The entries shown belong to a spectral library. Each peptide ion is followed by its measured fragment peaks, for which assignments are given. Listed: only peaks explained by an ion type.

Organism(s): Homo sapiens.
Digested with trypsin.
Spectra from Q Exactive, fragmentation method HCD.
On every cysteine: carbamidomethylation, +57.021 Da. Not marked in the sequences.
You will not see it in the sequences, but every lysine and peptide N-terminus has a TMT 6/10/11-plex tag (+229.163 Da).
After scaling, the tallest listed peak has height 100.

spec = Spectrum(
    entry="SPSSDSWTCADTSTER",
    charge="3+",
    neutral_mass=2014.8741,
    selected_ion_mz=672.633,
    mz=[102.055,112.087,133.043,158.092,159.078,159.092,171.076,175.119,185.092,187.071,189.087,203.066,204.080,217.082,230.169,231.097,232.075,246.124,262.085,274.118,287.135,289.207,304.161,317.202,347.102,387.151,388.182,405.209,448.150,492.241,501.287,560.325,570.308,575.283,588.320,593.288,685.336,690.306,691.293,703.346,708.315,761.342,762.385,772.367,779.352,790.378,921.374,922.358,939.382,948.458,976.456,1022.419,1040.430,1059.499],
    intensity=[2,3,13,5,3,100,8,26,2,2,2,2,9,3,32,2,4,3,6,2,4,6,4,23,5,3,4,5,3,9,9,2,5,5,8,39,2,3,3,63,26,2,8,19,27,44,3,2,29,11,4,2,19,4],
    annotation=["immonium E","immonium R-NH3","immonium C(cam)","y1-NH3","int AD-CO","immonium W","int TS-H2O","y1","int PS","int AD","int TS","int SD","int CA-CO","int DT","whole tag","int TE","int CA","int SW-CO","int TC","int SW","y2-NH3","a1","y2","b1","int CAD","int PSSD","y3-NH3","y3","int TCAD","y4","b3","a4","b4-H2O","y5-H2O","b4","y5","b5-H2O","y6-H2O","y6-NH3","b5","y6","y7-H2O","a6","b6-H2O","y7","b6","y8-H2O","y8-NH3","y8","a7","b7","y9-H2O","y9","b8-H2O"]
)
Est. probability: 0.99

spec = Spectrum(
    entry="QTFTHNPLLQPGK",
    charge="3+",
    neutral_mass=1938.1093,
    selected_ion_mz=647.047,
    mz=[101.071,110.072,120.081,183.149,211.119,211.144,212.102,230.169,239.113,242.150,252.109,265.678,324.228,325.186,330.234,353.156,358.229,376.275,413.724,422.729,431.281,433.297,441.267,452.288,459.276,470.745,479.751,512.339,519.766,528.277,530.350,576.306,578.351,584.819,588.334,606.345,640.398,641.382,658.408,679.397,689.381,707.392,771.492,816.458,826.441,844.451,884.576,930.499,958.494,964.604,981.630],
    intensity=[2,76,5,17,2,18,2,24,1,2,7,5,4,4,2,3,7,20,9,32,2,18,1,2,10,7,74,2,2,24,100,6,4,6,2,18,6,20,9,6,12,45,9,5,2,11,2,2,9,1,5],
    annotation=["immonium Q","immonium H","immonium F","int PL-CO","int TH-CO","int PL","int NP","whole tag","int TH","int LQ","int HN","y3++","int PLL","int NPL","a1","int THN","b1","y1","b5-H2O++","b5++","a2","y2","b2-H2O","int PLLQ","b2","b6-H2O++","b6++","y3-H2O","b7-NH3++","b7++","y3","b8-NH3++","a3","b8++","b3-H2O","b3","y4-H2O","y4-NH3","y4","a4","b4-H2O","b4","y5","a5","b5-H2O","b5","y6","a6","b6","y7-NH3","y7"]
)
Est. probability: 0.99

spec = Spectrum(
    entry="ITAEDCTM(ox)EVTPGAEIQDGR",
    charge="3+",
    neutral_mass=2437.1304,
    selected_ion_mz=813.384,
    mz=[101.071,102.055,133.043,175.118,215.113,226.118,230.169,232.140,315.258,327.165,343.253,347.166,355.160,378.131,444.301,471.735,475.223,515.337,588.308,644.380,717.347,759.406,788.387,845.408,891.441,919.435,925.436,942.461,992.489,1002.473,1020.485,1043.508,1142.578,1232.568,1271.616],
    intensity=[8,16,8,14,6,15,49,72,28,6,53,7,21,8,15,16,10,29,24,36,12,68,9,28,12,25,6,100,8,21,24,35,11,9,6],
    annotation=["immonium Q","immonium E","immonium C(cam)","y1","y2-NH3","int PGA","whole tag","y2","a1","int TPGA","b1","y3","int PGAE","int TM(ox)E","b2","y9++","y4","b3","y5","b4","y6","b5","y7","y8","a6","b6","y9-NH3","y9","a7","b7-H2O","b7","y10","y11","b9-CH4SO","y12"]
)
Est. probability: 0.99

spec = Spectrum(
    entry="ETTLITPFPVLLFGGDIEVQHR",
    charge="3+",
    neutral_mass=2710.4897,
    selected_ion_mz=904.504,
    mz=[110.071,120.081,158.092,169.133,171.112,175.119,197.128,199.107,199.180,215.139,217.133,227.175,230.169,243.133,245.128,295.151,310.212,312.177,318.180,342.180,346.175,359.212,377.145,423.209,423.295,440.235,441.249,443.227,460.260,522.276,539.304,543.298,554.333,561.307,646.396,656.381,668.346,674.391,759.480,764.403,781.429,787.475,860.529,870.512,888.522,896.456,953.477,985.574,993.473,1010.499,1104.648,1132.644,1140.542,1157.567,1270.651,1328.765,1383.736,1482.802,1579.855],
    intensity=[10,24,3,63,3,35,76,5,6,5,38,5,12,3,35,9,43,12,4,12,6,9,6,4,6,11,20,3,8,3,25,7,5,34,11,9,13,86,7,3,40,82,4,44,100,7,17,3,5,65,8,46,4,66,31,4,18,5,14],
    annotation=["immonium H","immonium F","y1-NH3","int PV-CO","int TP-CO","y1","int PV","int TP","int LI-CO","int TL","int PF-CO","int LI","whole tag","int IE","int PF","y2-NH3","int PVL","y2","int LFG","int PFP","int TPF","b1","int FGGD","y3-NH3","int PVLL","y3","int PFPV","int TPFP","b2","y4-NH3","y4","b3-H2O","int PFPVL","b3","a4","b4-H2O","y5","b4","a5","y6-NH3","y6","b5","a6","b6-H2O","b6","y7","y8","b7","y9-NH3","y9","a8","b8","y10-NH3","y10","y11","b10","y12","y13","y14"]
)
Est. probability: 0.99